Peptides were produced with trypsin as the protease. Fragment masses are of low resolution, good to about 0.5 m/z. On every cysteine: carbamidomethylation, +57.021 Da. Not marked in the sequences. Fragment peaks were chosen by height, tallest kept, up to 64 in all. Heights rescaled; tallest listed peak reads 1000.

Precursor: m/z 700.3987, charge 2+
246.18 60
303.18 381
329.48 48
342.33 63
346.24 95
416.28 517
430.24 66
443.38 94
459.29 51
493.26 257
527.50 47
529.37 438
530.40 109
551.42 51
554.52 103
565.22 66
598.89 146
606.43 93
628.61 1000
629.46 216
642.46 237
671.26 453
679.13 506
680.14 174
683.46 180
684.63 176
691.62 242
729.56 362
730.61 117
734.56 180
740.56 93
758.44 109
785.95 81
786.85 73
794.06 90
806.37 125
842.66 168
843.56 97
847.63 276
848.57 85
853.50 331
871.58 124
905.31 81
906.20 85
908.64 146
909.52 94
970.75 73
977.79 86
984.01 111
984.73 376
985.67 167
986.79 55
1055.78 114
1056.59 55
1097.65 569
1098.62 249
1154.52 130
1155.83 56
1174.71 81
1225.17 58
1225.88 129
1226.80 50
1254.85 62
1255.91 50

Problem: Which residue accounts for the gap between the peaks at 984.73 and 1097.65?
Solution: For a gap of 112.92, the match is leucine or isoleucine (L/I), with residue mass 113.08.

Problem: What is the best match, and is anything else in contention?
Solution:
* [+43.0058]-TLGDQLSLLLGAR (prob. 0.90)

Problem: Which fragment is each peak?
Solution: y2 246.18, y3 303.18, y4 416.28, y5 529.37, y6 642.46, y7 729.56, y8 842.66, y9 970.75, y12^2 628.61, b4 430.24, b6 671.26, b7 758.44, b8 871.58, b9 984.73, b10 1097.65, b11 1154.52, b8-18 853.50, parent-18^2 691.62, y5 isotope 530.40, y7 isotope 730.61, y8 isotope 843.56, b9 isotope 985.67, b10 isotope 1098.62

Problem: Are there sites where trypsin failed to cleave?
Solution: No missed sites.

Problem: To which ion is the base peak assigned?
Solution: The ion observed at m/z 628.61 is y12^2. It represents the last 12 residues (LGDQLSLLLGAR), charge 2+.

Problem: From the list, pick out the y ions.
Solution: y2, y3, y4, y5, y6, y7, y8, y9 and y12.